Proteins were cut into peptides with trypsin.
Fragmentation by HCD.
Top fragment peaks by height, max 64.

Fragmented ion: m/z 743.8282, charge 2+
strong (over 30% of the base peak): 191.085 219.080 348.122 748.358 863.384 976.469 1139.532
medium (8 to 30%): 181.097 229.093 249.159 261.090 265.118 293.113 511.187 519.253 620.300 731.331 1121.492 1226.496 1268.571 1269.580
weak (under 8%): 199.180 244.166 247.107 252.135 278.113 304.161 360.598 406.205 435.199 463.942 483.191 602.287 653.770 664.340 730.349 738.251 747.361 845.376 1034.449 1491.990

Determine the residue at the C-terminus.
Arginine (R).

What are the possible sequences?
{"SMEYIDQTTNER": 0.99}

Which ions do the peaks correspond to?
191.085 [a2]; 219.080 [b2]; 261.090 [ME internal]; 265.118 [EY-CO internal]; 293.113 [EY internal]; 304.161 [y2]; 348.122 [b3]; 483.191 [a4]; 511.187 [b4]; 519.253 [y4]; 602.287 [y5-H2O]; 620.300 [y5]; 730.349 [y6-H2O]; 731.331 [y6-NH3]; 748.358 [y6]; 845.376 [y7-H2O]; 863.384 [y7]; 976.469 [y8]; 1139.532 [y9]; 1268.571 [y10]; 1269.580 [y10 isotope]